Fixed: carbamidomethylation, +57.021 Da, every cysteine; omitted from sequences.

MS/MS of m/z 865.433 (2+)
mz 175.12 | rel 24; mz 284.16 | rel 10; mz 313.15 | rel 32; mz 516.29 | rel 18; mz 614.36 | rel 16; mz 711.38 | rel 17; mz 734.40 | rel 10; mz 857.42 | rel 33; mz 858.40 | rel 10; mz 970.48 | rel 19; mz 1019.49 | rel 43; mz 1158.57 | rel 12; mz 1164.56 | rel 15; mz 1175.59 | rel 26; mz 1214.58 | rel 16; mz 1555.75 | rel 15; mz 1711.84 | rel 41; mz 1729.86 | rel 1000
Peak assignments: y1 = 175.12, b3 = 313.15, y4 = 516.29, b6 = 711.38, y8 = 1019.49, y9-NH3 = 1158.57, y9 = 1175.59, b10 = 1214.58, b13 = 1555.75, precursor = 1729.86
Candidate sequences:
1. (fo)-NLGLERPNYENLNR - very low, 35%

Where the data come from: Sample organism: Sordaria macrospora. Sample conditions: material: mycelium; medium: Sordaria Westergaard's medium with 50 nM biotin and 40 mg/L arginine; time: 4 days growth; treatment: biotin boost 10 µM, 30 min; extract: biotin affinity purification (Strep-Tactin). The digest was prepared with trypsin. Analysis was carried out on Q Exactive HF. Processing: isotope clusters collapsed and converted to charge 1; other peaks left as measured.